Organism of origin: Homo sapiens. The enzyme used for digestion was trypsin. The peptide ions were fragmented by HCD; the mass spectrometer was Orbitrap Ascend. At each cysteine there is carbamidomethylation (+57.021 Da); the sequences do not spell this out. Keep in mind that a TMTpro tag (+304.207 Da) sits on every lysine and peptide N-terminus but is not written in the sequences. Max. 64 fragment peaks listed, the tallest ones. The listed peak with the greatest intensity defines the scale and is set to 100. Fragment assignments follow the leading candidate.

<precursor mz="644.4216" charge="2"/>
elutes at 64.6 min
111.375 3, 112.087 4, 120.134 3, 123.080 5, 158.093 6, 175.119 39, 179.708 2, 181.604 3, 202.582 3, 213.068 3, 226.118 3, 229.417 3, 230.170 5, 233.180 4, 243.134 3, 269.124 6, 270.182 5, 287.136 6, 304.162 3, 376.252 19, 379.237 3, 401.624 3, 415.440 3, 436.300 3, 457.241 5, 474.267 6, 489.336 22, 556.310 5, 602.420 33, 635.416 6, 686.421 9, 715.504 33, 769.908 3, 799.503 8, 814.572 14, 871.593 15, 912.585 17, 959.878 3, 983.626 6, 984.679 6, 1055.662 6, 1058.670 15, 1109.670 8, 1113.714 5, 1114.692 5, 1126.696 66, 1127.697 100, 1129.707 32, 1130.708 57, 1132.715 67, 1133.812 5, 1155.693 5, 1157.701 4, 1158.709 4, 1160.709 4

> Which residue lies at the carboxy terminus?
R = arginine.

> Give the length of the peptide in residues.
The peptide is 9 residues long.

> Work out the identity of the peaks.
175.119 y1, 304.162 y2, 474.267 y4, 686.421 y6, 799.503 y7, 912.585 y8, 376.252 b1, 489.336 b2, 602.420 b3, 715.504 b4, 814.572 b5, 871.593 b6, 984.679 b7, 1113.714 b8, 158.093 y1-NH3, 287.136 y2-NH3, 457.241 y4-NH3, 556.310 y5-NH3, 635.416 p-H2O^2, 270.182 int LVG, 112.087 imm R-NH3

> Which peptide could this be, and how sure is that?
ALILVGLER
How sure: 99%
Other candidates: none